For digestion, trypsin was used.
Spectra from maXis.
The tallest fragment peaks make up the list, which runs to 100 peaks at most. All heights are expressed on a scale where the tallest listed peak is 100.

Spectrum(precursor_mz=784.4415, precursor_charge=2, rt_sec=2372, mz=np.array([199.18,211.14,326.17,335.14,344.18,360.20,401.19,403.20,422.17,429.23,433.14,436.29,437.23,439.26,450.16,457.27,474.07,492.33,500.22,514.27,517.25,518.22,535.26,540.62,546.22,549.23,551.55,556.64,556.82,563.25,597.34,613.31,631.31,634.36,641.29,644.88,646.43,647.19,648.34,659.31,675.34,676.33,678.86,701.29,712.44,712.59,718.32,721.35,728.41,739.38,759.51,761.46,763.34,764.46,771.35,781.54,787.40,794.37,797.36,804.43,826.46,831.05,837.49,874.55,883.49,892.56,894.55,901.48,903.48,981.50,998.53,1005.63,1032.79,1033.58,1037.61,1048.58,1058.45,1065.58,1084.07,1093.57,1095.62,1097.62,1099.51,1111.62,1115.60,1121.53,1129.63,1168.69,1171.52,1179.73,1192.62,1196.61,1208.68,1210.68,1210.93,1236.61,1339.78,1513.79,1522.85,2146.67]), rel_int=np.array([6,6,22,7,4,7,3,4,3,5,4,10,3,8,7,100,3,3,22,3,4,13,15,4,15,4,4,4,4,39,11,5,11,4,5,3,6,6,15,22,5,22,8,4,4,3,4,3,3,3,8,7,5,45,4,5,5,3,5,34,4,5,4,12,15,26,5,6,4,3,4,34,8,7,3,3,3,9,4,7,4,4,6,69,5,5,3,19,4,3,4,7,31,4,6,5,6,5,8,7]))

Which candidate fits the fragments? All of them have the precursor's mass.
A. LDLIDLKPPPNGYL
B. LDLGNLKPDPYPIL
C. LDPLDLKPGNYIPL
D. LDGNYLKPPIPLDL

Candidate D: LDGNYLKPPIPLDL.

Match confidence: 99%
Marked peaks:
- y4, 457.27
- y7, 764.46
- y8, 892.56
- y9, 1005.63
- y10, 1168.69
- y12, 1339.78
- b5, 563.25
- b6, 676.33
- b7, 804.43
- b8, 901.48
- b9, 998.53
- b10, 1111.62
- b11, 1208.68
- y4-H2O, 439.26
- y8-H2O, 874.55
- b5-NH3, 546.22
- b6-NH3, 659.31
- b7-NH3, 787.40
- b9-NH3, 981.50
- a6, 648.34
- internal PI, 211.14
- internal PLD, 326.17
- internal GNY, 335.14
- internal LKPP, 436.29
- internal DGNY, 450.16